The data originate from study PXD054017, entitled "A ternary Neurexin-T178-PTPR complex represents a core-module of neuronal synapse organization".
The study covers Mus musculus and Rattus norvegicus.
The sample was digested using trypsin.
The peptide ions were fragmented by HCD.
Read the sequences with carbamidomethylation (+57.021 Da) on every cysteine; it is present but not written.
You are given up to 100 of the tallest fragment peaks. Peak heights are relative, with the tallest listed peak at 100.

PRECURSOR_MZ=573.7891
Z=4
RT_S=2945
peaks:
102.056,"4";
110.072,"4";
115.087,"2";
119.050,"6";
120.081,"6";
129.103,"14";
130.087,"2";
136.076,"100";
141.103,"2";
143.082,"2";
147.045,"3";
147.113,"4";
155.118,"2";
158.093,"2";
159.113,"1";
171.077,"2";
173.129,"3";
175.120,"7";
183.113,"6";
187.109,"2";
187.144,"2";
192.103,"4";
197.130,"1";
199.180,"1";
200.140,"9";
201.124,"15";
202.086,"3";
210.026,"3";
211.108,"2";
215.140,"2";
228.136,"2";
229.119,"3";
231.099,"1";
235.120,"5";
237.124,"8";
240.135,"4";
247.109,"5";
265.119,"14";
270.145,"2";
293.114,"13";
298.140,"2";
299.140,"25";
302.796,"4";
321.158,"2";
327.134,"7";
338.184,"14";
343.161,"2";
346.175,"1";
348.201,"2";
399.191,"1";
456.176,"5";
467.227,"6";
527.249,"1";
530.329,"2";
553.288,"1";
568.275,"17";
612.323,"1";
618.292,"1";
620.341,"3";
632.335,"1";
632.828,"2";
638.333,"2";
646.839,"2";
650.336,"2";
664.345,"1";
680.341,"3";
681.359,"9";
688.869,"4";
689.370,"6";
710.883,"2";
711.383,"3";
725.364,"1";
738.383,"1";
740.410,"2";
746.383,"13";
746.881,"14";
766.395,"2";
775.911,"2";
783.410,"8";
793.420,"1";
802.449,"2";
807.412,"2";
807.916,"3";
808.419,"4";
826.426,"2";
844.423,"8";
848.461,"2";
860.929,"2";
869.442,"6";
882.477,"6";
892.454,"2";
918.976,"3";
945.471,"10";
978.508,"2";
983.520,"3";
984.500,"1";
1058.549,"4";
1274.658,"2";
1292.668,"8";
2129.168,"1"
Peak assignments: y(1) = 175.120, y(2) = 338.184, y(3) = 467.227, y(4) = 568.275, y(5) = 681.359, y(6) = 844.423, y(7) = 945.471, y(8) = 1058.549, y(10) = 1292.668, y(10)++ = 646.839, y(11)++ = 710.883, y(14)++ = 869.442, y(15)++ = 918.976, b(2) = 327.134, b(3) = 456.176, y(1)-NH3 = 158.093, y(2)-NH3 = 321.158, y(10)-H2O = 1274.658, y(12)-H2O++ = 766.395, y(14)-NH3++ = 860.929, a(2) = 299.140, internal VS-CO = 159.113, internal VS = 187.109, internal LT-CO = 187.144, internal LT-H2O = 197.130, internal EV-CO = 201.124, internal EV-H2O = 211.108, internal LT = 215.140, internal EV = 229.119, internal TE = 231.099, internal PH = 235.120, internal TY-CO = 237.124, internal TY-H2O = 247.109, internal TY = 265.119, internal YE = 293.114, internal PHL = 348.201, immonium E = 102.056, immonium H = 110.072, immonium Y = 136.076, y(11)++ iso1 = 711.383
Ranking:
  YYEVSTEKPHLTYLTEYR: 99%
Calculated mass: 2291.1110 Da
Intensity explained: 63%
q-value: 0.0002
Observed mass: 2291.127 Da